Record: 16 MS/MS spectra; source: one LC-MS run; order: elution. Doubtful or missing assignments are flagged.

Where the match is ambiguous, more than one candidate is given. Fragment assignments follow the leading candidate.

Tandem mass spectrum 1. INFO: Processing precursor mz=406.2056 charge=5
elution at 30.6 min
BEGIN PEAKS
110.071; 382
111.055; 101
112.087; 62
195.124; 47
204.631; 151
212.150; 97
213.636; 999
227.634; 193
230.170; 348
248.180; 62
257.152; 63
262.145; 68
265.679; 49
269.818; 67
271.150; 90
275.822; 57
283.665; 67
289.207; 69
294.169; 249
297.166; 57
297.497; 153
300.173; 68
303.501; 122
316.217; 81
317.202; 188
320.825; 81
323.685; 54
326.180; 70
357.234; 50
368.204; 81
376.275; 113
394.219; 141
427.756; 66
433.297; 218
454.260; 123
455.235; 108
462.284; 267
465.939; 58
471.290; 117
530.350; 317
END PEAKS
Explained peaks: 376.275 -> y1, 433.297 -> y2, 530.350 -> y3, 265.679 -> y3(2+), 317.202 -> b1, 454.260 -> b2, 227.634 -> b2(2+), 271.150 -> b3(2+), 275.822 -> b6(3+), 462.284 -> y7-98(2+), 262.145 -> b3-18(2+), 289.207 -> a1, 110.071 -> imm H, 112.087 -> imm R-17, 230.170 -> whole tag
Top hit: (+229.16)-SHSAGRT(+79.97)PGRT(+79.97)PGK(+229.16) 45% or (+229.16)-SHS(+79.97)AGRT(+79.97)PGRTPGK(+229.16) 30% or (+229.16)-SHS(+79.97)AGRTPGRT(+79.97)PGK(+229.16) 25%
The site of the modification is ambiguous.

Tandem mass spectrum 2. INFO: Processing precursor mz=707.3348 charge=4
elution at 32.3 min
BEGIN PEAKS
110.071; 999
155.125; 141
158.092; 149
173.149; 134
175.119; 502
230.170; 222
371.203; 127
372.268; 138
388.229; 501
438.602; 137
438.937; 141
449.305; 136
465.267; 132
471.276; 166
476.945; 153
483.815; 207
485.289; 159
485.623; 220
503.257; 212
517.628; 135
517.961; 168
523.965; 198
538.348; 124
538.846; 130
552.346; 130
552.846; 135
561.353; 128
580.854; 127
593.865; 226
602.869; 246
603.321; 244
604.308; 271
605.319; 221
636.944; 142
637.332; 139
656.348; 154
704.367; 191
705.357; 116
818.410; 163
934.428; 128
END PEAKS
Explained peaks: 175.119 -> y1, 388.229 -> y3, 603.321 -> y5, 704.367 -> y6, 818.410 -> y7, 372.268 -> b2(2+), 449.305 -> b4(2+), 158.092 -> y1-17, 371.203 -> y3-17, 483.815 -> b5-98(2+), 552.346 -> b6-98(2+), 602.869 -> b7-98(2+), 110.071 -> imm H, 230.170 -> whole tag, 552.846 -> b6-98(2+) 13C
Top hit: (+229.16)-RK(+229.16)PGS(+79.97)HTHS(+79.97)ASEDNTTNNVR 55% or (+229.16)-RK(+229.16)PGS(+79.97)HTHSAS(+79.97)EDNTTNNVR 35%
The site of the modification is ambiguous.

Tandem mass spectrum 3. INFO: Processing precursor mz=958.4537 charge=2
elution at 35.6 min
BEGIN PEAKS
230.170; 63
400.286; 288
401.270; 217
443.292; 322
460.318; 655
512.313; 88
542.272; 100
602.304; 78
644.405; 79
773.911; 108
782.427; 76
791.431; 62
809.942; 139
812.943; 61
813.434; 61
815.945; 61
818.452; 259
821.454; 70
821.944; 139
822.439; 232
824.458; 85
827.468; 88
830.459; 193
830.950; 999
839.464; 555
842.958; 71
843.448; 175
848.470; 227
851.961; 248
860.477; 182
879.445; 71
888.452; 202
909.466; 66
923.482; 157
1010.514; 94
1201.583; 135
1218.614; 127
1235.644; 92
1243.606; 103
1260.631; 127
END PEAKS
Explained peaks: 602.304 -> y5, 443.292 -> b2, 512.313 -> b3-98, 909.466 -> parent-98(2+), 230.170 -> whole tag
Top hit: (+229.16)-GRS(+79.97)RS(+79.97)PQRPGWSR 85%
Modified residues: a TMT 6/10/11-plex tag on the N-terminus, phosphorylation on S3 and phosphorylation on S5 | Chemical formula: C71[13C]4H125N28[15N]O26P2 | Share of listed intensity explained: 9% | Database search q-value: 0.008 | Residues the ladder does not order: G1-R2, S3-R8, P9-R13

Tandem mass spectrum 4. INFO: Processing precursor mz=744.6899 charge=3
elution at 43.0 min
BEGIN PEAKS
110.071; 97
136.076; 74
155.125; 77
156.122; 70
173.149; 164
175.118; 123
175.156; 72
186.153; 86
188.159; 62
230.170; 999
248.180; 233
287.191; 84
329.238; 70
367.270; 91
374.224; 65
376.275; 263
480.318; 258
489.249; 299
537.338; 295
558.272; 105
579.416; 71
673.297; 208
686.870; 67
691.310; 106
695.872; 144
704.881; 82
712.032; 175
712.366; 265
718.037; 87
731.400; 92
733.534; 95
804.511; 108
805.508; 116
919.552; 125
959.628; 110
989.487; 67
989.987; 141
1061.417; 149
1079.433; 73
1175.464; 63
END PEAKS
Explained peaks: 376.275 -> y1, 733.534 -> y2, 367.270 -> y2(2+), 959.628 -> y4, 480.318 -> y4(2+), 537.338 -> y5(2+), 731.400 -> y9(2+), 287.191 -> b1, 374.224 -> b2, 489.249 -> b3, 558.272 -> b4-98, 673.297 -> b5-98, 1061.417 -> b9-98, 1175.464 -> b10-98, 712.032 -> parent-98(3+), 230.170 -> whole tag, 712.366 -> parent-98(3+) 13C
Top hit: (+229.16)-GSDS(+79.97)DSEGDNPEK(+229.16)K(+229.16) 65% or (+229.16)-GSDSDS(+79.97)EGDNPEK(+229.16)K(+229.16) 35%
The site of the modification is ambiguous.

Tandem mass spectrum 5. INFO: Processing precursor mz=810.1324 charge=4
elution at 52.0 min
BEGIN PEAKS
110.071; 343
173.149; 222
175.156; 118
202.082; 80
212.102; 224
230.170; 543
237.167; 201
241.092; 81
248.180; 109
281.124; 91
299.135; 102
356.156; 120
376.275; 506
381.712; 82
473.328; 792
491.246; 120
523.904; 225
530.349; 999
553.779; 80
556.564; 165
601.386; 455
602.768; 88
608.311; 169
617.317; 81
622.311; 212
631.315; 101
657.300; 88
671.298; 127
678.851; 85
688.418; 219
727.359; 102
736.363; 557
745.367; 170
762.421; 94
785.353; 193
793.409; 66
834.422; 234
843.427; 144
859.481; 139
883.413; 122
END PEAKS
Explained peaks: 376.275 -> y1, 473.328 -> y2, 237.167 -> y2(2+), 530.349 -> y3, 601.386 -> y4, 688.418 -> y5, 859.481 -> y7, 678.851 -> y13(2+), 843.427 -> y16(2+), 556.564 -> b12(3+), 834.422 -> y16-18(2+), 602.768 -> b9-98(2+), 671.298 -> b10-98(2+), 785.353 -> b12-98(2+), 202.082 -> int NS, 212.102 -> int PN, 281.124 -> int PNS-18, 299.135 -> int PNS, 356.156 -> int PNSG, 110.071 -> imm H, 230.170 -> whole tag
Top hit: (+229.16)-S(+79.97)RSHTS(+79.97)EGAHLDITPNSGAAGNSAGPK(+229.16) 15% or (+229.16)-SRS(+79.97)HTS(+79.97)EGAHLDITPNSGAAGNSAGPK(+229.16) 15% or (+229.16)-S(+79.97)RSHT(+79.97)SEGAHLDITPNSGAAGNSAGPK(+229.16) 15% or (+229.16)-SRSHT(+79.97)S(+79.97)EGAHLDITPNSGAAGNSAGPK(+229.16) 15%
The site of the modification is ambiguous.

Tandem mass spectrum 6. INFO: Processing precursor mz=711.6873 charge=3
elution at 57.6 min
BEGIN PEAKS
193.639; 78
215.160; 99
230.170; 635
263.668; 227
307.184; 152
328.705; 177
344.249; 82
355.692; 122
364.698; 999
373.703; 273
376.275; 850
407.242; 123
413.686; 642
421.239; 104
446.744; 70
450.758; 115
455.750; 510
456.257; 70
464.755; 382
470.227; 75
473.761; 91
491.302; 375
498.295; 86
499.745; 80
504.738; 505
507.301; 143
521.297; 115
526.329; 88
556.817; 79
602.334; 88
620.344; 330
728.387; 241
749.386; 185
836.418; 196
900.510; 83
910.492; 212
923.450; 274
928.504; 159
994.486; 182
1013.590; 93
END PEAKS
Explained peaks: 376.275 -> y1, 491.302 -> y2, 620.344 -> y3, 749.386 -> y4, 836.418 -> y5, 923.450 -> y6, 994.486 -> y7, 193.639 -> b1(2+), 413.686 -> b5(2+), 470.227 -> b6(2+), 602.334 -> y3-18, 526.329 -> b3-98, 263.668 -> b3-98(2+), 307.184 -> b4-98(2+), 728.387 -> b5-98, 364.698 -> b5-98(2+), 421.239 -> b6-98(2+), 928.504 -> b7-98, 464.755 -> b7-98(2+), 504.738 -> b7-18(2+), 521.297 -> b8-98(2+), 556.817 -> b9-98(2+), 230.170 -> whole tag
Top hit: (+229.16)-RAS(+79.97)SDLSIASSEEDK(+229.16) 90% or (+229.16)-RASS(+79.97)DLSIASSEEDK(+229.16) 10%
The site of the modification is ambiguous.
Modified residues: a TMT 6/10/11-plex tag on the N-terminus, phosphorylation on S3 and a TMT 6/10/11-plex tag on K15 | Chemical formula: C79[13C]8H148N21[15N]2O36P | Share of listed intensity explained: 74% | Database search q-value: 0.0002 | Residues the ladder does not order: A2-D5, S7-I8

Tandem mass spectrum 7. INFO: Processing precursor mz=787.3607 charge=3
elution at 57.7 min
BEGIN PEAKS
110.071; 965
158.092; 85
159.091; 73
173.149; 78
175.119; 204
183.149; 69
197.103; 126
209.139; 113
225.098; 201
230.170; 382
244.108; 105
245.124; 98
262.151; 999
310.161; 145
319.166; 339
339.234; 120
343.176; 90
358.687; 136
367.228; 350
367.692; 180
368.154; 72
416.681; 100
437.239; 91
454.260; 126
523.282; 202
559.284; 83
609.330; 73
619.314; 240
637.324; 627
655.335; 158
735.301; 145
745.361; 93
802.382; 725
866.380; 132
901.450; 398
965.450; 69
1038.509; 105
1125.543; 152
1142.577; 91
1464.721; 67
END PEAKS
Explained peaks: 175.119 -> y1, 262.151 -> y2, 866.380 -> y7, 965.450 -> y8, 367.228 -> b1, 454.260 -> b2, 735.301 -> b4, 368.154 -> b4(2+), 416.681 -> b5(2+), 158.092 -> y1-17, 245.124 -> y2-17, 559.284 -> y5-64, 745.361 -> y6-64, 802.382 -> y7-64, 901.450 -> y8-64, 1038.509 -> y9-64, 1125.543 -> y10-64, 1464.721 -> y13-64, 523.282 -> b3-98, 637.324 -> b4-98, 319.166 -> b4-98(2+), 367.692 -> b5-98(2+), 339.234 -> a1, 197.103 -> int SH-28, 225.098 -> int SH, 244.108 -> int GW, 343.176 -> int VGW, 437.239 -> int PPLE, 110.071 -> imm H, 159.091 -> imm W, 230.170 -> whole tag
Top hit: (+229.16)-HSS(+79.97)NPPLESHVGWVM(+15.99)DSR 95%
Modified residues: a TMT 6/10/11-plex tag on the N-terminus, phosphorylation on S3 and oxidation on M15 | Chemical formula: C95[13C]4H152N28[15N]O34PS | Share of listed intensity explained: 87% | Residues the ladder does not order: S3-N4, P6-H10, G12-D16

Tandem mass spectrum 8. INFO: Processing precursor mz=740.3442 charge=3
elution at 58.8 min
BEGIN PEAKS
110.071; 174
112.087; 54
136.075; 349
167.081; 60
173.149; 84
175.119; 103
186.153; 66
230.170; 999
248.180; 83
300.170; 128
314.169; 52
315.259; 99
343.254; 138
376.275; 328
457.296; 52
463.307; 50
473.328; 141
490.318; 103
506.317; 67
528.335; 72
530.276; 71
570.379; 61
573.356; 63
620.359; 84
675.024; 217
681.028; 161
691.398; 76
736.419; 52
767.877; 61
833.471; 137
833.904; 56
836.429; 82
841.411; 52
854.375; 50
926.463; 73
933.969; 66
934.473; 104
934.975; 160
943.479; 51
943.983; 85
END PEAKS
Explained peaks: 376.275 -> y1, 490.318 -> y2, 343.254 -> b1, 506.317 -> b2, 620.359 -> b3, 836.429 -> b5, 573.356 -> y3-98, 736.419 -> y4-98, 833.471 -> y5-98, 315.259 -> a1, 112.087 -> imm R-17, 136.075 -> imm Y, 230.170 -> whole tag
Top hit: (+229.16)-LYNSEES(+79.97)RPYT(+79.97)NK(+229.16) 80% or (+229.16)-LYNS(+79.97)EESRPYT(+79.97)NK(+229.16) 15%
The site of the modification is ambiguous.

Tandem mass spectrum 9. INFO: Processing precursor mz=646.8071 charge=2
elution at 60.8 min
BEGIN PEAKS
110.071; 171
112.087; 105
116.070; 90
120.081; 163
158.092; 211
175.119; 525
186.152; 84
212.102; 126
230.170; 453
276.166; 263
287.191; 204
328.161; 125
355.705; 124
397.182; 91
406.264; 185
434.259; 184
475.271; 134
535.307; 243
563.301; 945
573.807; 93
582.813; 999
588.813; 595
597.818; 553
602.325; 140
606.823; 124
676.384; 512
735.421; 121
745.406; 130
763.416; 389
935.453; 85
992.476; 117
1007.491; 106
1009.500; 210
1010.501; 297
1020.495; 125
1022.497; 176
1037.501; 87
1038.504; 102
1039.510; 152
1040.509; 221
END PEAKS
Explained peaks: 175.119 -> y1, 276.166 -> y2, 287.191 -> b1, 434.259 -> b2, 563.301 -> b3, 676.384 -> b4, 763.416 -> b5, 158.092 -> y1-17, 745.406 -> b5-18, 406.264 -> a2, 535.307 -> a3, 735.421 -> a5, 597.818 -> parent-98(2+), 112.087 -> imm R-17, 120.081 -> imm F, 230.170 -> whole tag
Top hit: (+229.16)-GFELSSS(+79.97)TR 75% or (+229.16)-GFELS(+79.97)SSTR 15% or (+229.16)-GFELSS(+79.97)STR 5%
The site of the modification is ambiguous.

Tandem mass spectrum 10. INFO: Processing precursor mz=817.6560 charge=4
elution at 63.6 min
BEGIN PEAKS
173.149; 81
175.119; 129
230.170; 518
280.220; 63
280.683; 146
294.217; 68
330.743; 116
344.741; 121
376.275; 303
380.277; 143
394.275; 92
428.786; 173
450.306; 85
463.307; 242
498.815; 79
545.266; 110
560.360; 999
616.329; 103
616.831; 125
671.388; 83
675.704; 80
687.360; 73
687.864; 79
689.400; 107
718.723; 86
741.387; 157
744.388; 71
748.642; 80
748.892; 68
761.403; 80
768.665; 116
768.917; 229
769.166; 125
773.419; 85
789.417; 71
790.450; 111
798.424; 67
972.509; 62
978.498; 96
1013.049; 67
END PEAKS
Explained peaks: 376.275 -> y1, 463.307 -> y2, 560.360 -> y3, 280.683 -> y3(2+), 689.400 -> y4, 790.450 -> y5, 294.217 -> b1(2+), 344.741 -> b2(2+), 394.275 -> b3(2+), 671.388 -> y4-18, 773.419 -> y5-17, 428.786 -> b4-98(2+), 230.170 -> whole tag
Top hit: (+229.16)-K(+229.16)TVS(+79.97)ASES(+79.97)EDRLVAEQETEPSK(+229.16) 45% or (+229.16)-K(+229.16)TVS(+79.97)AS(+79.97)ESEDRLVAEQETEPSK(+229.16) 40%
The site of the modification is ambiguous.

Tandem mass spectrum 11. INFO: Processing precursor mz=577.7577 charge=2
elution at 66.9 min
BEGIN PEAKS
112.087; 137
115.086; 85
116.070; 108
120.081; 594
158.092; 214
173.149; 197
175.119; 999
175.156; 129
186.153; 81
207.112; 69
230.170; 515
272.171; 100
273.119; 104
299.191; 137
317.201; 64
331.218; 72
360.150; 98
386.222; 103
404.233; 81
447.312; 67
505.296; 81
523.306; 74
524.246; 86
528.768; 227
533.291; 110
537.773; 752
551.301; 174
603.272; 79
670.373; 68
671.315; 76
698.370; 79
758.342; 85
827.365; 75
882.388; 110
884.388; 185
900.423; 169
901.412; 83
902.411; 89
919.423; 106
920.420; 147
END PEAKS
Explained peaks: 175.119 -> y1, 524.246 -> y4, 671.315 -> y5, 758.342 -> y6, 158.092 -> y1-17, 273.119 -> y2-17, 360.150 -> y3-17, 386.222 -> b2-98, 533.291 -> b3-98, 603.272 -> a3, 528.768 -> parent-98(2+), 112.087 -> imm R-17, 120.081 -> imm F, 230.170 -> whole tag
Top hit: (+229.16)-S(+79.97)SFFSDR 65% or (+229.16)-SS(+79.97)FFSDR 30% or (+229.16)-SSFFS(+79.97)DR 5%
The site of the modification is ambiguous.

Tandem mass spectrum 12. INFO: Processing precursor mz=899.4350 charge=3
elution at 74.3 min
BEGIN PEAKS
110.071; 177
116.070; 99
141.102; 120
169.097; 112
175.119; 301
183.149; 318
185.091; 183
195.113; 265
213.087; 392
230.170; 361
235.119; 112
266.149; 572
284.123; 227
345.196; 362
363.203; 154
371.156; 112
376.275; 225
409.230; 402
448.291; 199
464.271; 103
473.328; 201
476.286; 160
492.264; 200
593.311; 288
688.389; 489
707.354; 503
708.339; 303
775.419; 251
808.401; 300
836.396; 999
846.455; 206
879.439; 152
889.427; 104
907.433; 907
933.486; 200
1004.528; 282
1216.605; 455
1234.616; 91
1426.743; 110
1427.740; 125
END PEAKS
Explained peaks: 175.119 -> y1, 409.230 -> y3, 345.196 -> b1, 492.264 -> b2, 593.311 -> b3, 707.354 -> b4, 836.396 -> b5, 907.433 -> b6, 688.389 -> y6-98, 775.419 -> y7-98, 846.455 -> y8-98, 933.486 -> y9-98, 1004.528 -> y10-98, 1216.605 -> y12-98, 1426.743 -> y14-98, 889.427 -> b6-18, 464.271 -> a2, 808.401 -> a5, 879.439 -> a6, 141.102 -> int AP-28, 169.097 -> int AP, 185.091 -> int SP, 195.113 -> int PP, 213.087 -> int PD, 235.119 -> int PH, 266.149 -> int APP, 284.123 -> int PDA, 363.203 -> int PPAP, 371.156 -> int PDAS, 476.286 -> int PPAPL, 110.071 -> imm H, 230.170 -> whole tag, 1427.740 -> y14-98 13C
Top hit: (+229.16)-DFTNEAPPAPLPDASASPLS(+79.97)PHR 99%
Modified residues: a TMT 6/10/11-plex tag on the N-terminus and phosphorylation on S20 | Chemical formula: C113[13C]4H180N30[15N]O40P | Share of listed intensity explained: 87% | Residues the ladder does not order: P7-S20, P21-H22

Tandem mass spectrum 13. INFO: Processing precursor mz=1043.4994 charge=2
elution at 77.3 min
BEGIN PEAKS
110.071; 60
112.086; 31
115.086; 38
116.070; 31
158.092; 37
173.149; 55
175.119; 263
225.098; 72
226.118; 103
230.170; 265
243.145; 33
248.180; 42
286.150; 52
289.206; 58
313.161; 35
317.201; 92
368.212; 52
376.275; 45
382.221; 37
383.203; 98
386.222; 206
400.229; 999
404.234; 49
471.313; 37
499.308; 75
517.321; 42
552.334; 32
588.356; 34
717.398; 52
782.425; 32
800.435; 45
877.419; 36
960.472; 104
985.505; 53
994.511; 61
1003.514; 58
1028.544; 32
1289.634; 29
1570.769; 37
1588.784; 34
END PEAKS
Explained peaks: 175.119 -> y1, 400.229 -> y3, 960.472 -> y9, 317.201 -> b1, 404.234 -> b2, 517.321 -> b3, 588.356 -> b4, 717.398 -> b5, 158.092 -> y1-17, 286.150 -> y2-17, 382.221 -> y3-18, 383.203 -> y3-17, 386.222 -> b2-18, 499.308 -> b3-18, 800.435 -> b6-98, 1028.544 -> b8-98, 1588.784 -> b14-98, 289.206 -> a1, 994.511 -> parent-98(2+), 226.118 -> int PQ, 112.086 -> imm R-17, 230.170 -> whole tag
Top hit: (+229.16)-SSLAET(+79.97)LDSTGSLDPQR 99%
Modified residues: a TMT 6/10/11-plex tag on the N-terminus and phosphorylation on T6 | Chemical formula: C80[13C]4H142N22[15N]O36P | Share of listed intensity explained: 78% | Residues the ladder does not order: T6-D8, S9-D14, P15-Q16

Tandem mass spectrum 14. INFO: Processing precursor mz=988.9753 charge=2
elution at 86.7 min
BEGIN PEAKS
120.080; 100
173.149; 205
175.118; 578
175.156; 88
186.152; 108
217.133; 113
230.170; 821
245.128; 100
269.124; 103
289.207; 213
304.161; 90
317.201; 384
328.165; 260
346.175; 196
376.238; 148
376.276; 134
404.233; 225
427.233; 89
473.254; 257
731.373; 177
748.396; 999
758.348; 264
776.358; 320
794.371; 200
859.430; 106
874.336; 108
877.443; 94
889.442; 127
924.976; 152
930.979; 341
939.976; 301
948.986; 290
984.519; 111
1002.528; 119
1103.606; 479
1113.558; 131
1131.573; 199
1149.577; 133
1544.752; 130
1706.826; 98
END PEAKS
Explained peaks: 175.118 -> y1, 304.161 -> y2, 748.396 -> y6, 877.443 -> y7, 1103.606 -> y9, 317.201 -> b1, 404.233 -> b2, 874.336 -> b6, 731.373 -> y6-17, 859.430 -> y7-18, 473.254 -> b3-98, 776.358 -> b6-98, 889.442 -> b7-98, 1002.528 -> b8-98, 1131.573 -> b9-98, 289.207 -> a1, 376.238 -> a2, 939.976 -> parent-98(2+), 217.133 -> int PF-28, 245.128 -> int PF, 328.165 -> int PFT-18, 346.175 -> int PFT, 120.080 -> imm F, 230.170 -> whole tag
Top hit: (+229.16)-SSS(+79.97)TSDILEPFTVER 65% or (+229.16)-SSST(+79.97)SDILEPFTVER 15% or (+229.16)-SSSTS(+79.97)DILEPFTVER 15%
The site of the modification is ambiguous.

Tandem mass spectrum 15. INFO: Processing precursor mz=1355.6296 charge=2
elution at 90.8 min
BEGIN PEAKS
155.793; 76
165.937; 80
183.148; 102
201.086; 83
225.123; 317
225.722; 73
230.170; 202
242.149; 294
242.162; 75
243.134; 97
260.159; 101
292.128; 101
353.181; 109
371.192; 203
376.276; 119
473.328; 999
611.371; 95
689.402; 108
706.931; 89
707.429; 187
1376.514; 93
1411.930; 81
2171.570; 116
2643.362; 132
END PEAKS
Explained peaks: 376.276 -> y1, 473.328 -> y2, 707.429 -> y4, 243.134 -> b2, 371.192 -> b3, 225.123 -> b2-18, 353.181 -> b3-18, 201.086 -> int AE, 242.149 -> int LQ, 292.128 -> int QY, 230.170 -> whole tag
Top hit: (+42.01)-SLQYGAEETPLAGS(+79.97)YGAADSFPK(+229.16) 30% or (+42.01)-SLQYGAEETPLAGSY(+79.97)GAADSFPK(+229.16) 15% or (+42.01)-SLQYGAEET(+79.97)PLAGSYGAADSFPK(+229.16) 10%
The site of the modification is ambiguous.

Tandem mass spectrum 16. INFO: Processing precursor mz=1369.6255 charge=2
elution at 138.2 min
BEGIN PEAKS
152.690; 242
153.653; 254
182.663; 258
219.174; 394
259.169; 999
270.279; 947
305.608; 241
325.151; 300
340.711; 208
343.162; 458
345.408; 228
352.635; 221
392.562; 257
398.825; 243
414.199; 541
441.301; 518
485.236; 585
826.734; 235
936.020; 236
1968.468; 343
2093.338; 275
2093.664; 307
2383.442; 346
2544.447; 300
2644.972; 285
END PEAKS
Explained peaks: 343.162 -> b4, 414.199 -> b5, 485.236 -> b6, 325.151 -> b4-18
Top hit: (+42.01)-AASAAAASAAAASAASGSPGPGEGS(+79.97)AGGEK(+229.16) 55%

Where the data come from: Taxonomy: Homo sapiens. Tryptic phosphopeptides enriched by Fe(III)-IMAC, TMT 10-plex labeled, mixed, high pH C18 fractionated; nano LC-MS/MS on Q Exactive, MS2-based TMT quantitation. Sample details: material: biliary tract cancer cells; strain: KKU-100; time: 15 min; extract: Fe(III)-IMAC phosphopeptide enrichment. Proteins were cut into peptides with trypsin. The experiment used Q Exactive as its mass spectrometer.